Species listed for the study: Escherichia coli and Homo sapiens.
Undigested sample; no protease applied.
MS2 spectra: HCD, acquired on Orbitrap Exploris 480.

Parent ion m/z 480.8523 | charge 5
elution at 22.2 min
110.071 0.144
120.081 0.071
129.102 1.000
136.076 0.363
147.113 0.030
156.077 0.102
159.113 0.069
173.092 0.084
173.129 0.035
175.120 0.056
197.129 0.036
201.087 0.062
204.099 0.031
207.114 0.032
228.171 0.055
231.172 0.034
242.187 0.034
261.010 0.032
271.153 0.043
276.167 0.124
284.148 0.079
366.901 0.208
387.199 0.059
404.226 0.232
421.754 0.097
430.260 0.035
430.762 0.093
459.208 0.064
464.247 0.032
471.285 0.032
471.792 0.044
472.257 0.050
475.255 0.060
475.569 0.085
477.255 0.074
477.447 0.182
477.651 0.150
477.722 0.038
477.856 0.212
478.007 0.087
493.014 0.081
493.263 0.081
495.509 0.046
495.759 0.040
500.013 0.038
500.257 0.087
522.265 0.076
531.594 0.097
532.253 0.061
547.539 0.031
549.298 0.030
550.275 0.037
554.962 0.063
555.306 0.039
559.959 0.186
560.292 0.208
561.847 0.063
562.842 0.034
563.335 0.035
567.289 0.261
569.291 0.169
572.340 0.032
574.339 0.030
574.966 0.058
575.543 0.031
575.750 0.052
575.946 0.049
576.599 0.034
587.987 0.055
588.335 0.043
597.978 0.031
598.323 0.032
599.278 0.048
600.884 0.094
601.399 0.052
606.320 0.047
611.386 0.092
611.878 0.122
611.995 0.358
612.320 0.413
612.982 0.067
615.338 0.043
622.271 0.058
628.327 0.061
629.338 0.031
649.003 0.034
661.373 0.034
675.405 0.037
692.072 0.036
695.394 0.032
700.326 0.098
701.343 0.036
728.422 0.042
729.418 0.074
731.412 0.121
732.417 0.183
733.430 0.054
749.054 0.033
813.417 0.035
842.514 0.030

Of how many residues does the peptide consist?
Residues: 19.

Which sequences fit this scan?
RNMGYVQQRRESSLKYQTR (almost certain)

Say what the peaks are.
- 136.076: immonium Y
- 175.120: y_1
- 271.153: b_2
- 276.167: y_2
- 284.148: y_4²⁺
- 387.199: y_3-NH3
- 404.226: y_3
- 459.208: b_4
- 475.255: y_11³⁺
- 477.255: parent-H2O⁵⁺
- 477.447: parent-NH3⁵⁺
- 477.651: parent-NH3⁵⁺ M+1
- 477.856: parent-NH3⁵⁺ M+2
- 531.594: b_13³⁺
- 567.289: y_4
- 569.291: b_14³⁺
- 611.995: b_15³⁺
- 622.271: b_5
- 695.394: y_5
- 701.343: b_11-NH3²⁺

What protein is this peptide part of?
Mitotic checkpoint protein BUB3 (BUB3, O43684, Homo sapiens), residues 165 to 183.

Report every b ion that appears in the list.
b2, b4, b5, b13, b14 and b15.